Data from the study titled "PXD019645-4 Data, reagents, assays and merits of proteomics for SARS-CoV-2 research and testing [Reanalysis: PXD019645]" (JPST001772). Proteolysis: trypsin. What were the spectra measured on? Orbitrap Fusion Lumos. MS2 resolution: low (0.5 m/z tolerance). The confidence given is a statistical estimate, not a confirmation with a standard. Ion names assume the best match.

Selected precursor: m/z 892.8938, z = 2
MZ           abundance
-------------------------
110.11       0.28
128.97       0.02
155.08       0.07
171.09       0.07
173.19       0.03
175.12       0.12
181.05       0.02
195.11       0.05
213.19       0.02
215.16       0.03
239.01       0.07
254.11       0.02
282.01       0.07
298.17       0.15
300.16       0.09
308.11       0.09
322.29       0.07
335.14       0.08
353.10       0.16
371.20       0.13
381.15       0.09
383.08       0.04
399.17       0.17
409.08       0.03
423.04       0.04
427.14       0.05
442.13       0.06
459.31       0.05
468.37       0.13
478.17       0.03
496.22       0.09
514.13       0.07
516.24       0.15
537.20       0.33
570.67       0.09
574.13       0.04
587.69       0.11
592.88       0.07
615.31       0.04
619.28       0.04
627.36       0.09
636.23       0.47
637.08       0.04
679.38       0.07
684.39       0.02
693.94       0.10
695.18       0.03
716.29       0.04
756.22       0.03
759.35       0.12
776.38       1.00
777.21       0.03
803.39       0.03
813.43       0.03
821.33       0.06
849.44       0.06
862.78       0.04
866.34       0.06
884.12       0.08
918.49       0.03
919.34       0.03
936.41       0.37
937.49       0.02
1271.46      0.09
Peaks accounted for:
110.11 → imm(H)
171.09 → a2+
175.12 → y1+
181.05 → b2-H2O+
282.01 → b3-H2O+
300.16 → b3+
322.29 → y2+
371.20 → a4+
381.15 → b4-H2O+
399.17 → b4+
442.13 → y3-NH3+
459.31 → y3+
496.22 → b5-H2O+
514.13 → b5+
516.24 → y4+
537.20 → y8++
587.69 → y9++
627.36 → y10-H2O++
636.23 → y10++
679.38 → y5+
684.39 → a7+
693.94 → y11++
759.35 → y6-NH3+
776.38 → y6+
777.21 → y6+ isotope
821.33 → a8+
849.44 → b8+
918.49 → y7-H2O+
936.41 → y7+
937.49 → y7+ isotope
1271.46 → y10+
Possible identities:
  [Gln->pyro-Glu]-QSTVDPTHC[Carbamidomethyl]PYGHFR 99%
Chemical formula: C78H109N23O24S; Mass error: -0.3 ppm; Bonds covered: 12 of 14; Order not fixed by the main ion series: Q1-T3